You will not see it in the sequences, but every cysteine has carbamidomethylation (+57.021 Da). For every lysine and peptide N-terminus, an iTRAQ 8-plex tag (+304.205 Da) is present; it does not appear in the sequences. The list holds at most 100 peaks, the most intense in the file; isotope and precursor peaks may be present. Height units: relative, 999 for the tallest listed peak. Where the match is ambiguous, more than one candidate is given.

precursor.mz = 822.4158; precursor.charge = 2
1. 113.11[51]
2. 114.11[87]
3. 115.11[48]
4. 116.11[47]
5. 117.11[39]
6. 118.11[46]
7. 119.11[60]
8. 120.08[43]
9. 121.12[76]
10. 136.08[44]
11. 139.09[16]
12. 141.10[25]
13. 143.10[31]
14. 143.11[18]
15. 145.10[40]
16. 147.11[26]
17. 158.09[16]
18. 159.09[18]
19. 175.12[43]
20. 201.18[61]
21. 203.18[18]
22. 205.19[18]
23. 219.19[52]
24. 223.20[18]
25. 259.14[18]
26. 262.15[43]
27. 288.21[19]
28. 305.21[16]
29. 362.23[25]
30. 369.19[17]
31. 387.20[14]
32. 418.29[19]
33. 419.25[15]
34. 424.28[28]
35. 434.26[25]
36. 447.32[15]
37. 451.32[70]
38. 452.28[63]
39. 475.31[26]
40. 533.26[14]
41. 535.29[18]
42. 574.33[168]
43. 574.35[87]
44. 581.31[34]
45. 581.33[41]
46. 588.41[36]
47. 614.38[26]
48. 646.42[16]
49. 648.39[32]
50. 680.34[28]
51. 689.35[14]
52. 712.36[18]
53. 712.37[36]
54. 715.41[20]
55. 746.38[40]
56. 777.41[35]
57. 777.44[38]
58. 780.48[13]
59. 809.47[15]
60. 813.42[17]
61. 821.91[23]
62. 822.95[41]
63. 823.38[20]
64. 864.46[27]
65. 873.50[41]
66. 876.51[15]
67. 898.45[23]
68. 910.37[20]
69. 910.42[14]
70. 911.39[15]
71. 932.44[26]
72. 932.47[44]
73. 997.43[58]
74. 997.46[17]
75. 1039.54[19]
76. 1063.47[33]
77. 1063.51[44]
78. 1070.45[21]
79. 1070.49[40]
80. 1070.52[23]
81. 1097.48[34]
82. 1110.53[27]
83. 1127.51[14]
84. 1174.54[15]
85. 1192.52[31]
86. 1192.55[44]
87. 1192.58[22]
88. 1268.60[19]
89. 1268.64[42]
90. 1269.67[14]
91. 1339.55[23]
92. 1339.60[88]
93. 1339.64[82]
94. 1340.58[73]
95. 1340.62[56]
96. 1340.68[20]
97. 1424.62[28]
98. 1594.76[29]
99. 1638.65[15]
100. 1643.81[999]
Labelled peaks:
- reporter ion, 113.11
- reporter ion, 114.11
- reporter ion, 115.11
- reporter ion, 116.11
- reporter ion, 117.11
- reporter ion, 118.11
- reporter ion, 119.11
- reporter ion, 121.12
- y1-NH3, 158.09
- W immonium, 159.09
- y1, 175.12
- y2-NH3, 259.14
- y3-NH3, 387.20
- a1, 424.28
- b1, 452.28
- y5, 574.33
- b2, 581.33
- y6, 689.35
- b3, 712.36
- y7, 746.38
- parent-H2O++, 813.42
- b4, 898.45
- y8, 932.47
- y9, 1063.51
- b6, 1070.49
- b7, 1127.51
- y10-H2O, 1174.54
- y10, 1192.55
Best candidate: FEMWGDGLQTR
Reliability: confident, 99%
Mods: only the fixed ones; Molecular formula: C66[13C]7H110N19[15N]O21S; Error: +5.5 ppm; Matched intensity: 27%; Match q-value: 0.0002; Observed mass: 1642.817 Da; Residues whose order the peaks leave open: L8-T10

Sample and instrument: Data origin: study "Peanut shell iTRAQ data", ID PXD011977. This one is from Arachis hypogaea. Recorded for this sample: run type: fraction series; material: shell; extract: high-pH reversed-phase peptide fraction; itraq channels: mixed treatment conditions. The peptides result from digestion with trypsin. Note that the instrument was TripleTOF 5600.